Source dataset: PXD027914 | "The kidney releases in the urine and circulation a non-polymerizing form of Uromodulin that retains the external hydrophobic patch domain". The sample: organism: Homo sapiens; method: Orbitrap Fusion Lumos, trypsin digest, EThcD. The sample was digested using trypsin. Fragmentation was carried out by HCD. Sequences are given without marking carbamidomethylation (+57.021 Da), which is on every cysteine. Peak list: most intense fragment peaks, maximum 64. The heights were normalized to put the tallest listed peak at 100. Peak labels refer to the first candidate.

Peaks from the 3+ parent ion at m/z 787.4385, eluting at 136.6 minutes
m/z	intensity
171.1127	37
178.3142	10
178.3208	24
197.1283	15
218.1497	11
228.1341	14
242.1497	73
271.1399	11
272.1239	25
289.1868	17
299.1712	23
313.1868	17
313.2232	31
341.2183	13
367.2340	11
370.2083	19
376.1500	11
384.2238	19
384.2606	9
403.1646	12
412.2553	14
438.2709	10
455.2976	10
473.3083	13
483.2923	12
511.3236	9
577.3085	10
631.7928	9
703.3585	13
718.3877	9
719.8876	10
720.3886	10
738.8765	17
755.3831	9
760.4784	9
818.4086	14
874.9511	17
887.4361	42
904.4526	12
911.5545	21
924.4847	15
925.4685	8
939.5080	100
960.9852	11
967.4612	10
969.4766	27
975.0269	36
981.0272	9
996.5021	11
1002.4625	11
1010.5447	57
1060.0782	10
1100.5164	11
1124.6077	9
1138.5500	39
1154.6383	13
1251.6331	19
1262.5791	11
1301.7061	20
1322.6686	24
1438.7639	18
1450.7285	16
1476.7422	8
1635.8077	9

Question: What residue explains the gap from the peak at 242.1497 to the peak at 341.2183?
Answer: Between the peaks lies a gap of 99.0686, matching valine (V), for which the residue mass is 99.0684.

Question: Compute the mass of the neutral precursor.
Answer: The expression (m/z − 1.00728) × 3 evaluates to 2359.294 Da.

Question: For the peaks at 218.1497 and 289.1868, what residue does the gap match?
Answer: The gap equals 71.0371 and corresponds to alanine (A), which has a residue mass of 71.0371.

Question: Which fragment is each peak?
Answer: y2 +AK = 218.1497; y3 +A = 289.1868; y5 +AI = 473.3083; y9 = 911.5545; y11 +DQ = 1154.6383; y12 +F = 1301.7061; y13 +H = 1438.7639; y13^2+ = 719.8876; y18^2+ = 939.5080; y19^2+ +A = 975.0269; y20^2+ +A = 1010.5447; y21^2+ +V = 1060.0782; b2 +LG = 171.1127; b3 +A = 242.1497; b4 +V = 341.2183; b5 +A = 412.2553; b6 +A = 483.2923; y4-H2O = 384.2606; a4 = 313.2232; a6 = 455.2976; GAV internal = 228.1341; GAVA internal = 299.1712; AVAA internal = 313.1868; PTAGLH internal = 577.3085; y13^2+ 13C = 720.3886

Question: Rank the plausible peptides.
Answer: {"LGAVAAPTAGLHFDQPLLDAIAAK": "99%"}
Likely co-fragmented peptide: AAEMIVLNAGAALYAADHAYSLK/3 at m/z 788.41, with b3 = 272.1239; b4 = 403.1646; y6 = 718.3877; y8 = 904.4526; y10 = 1138.5500; y11 = 1251.6331; y12 = 1322.6686; y14 = 1450.7285; y16 = 1635.8077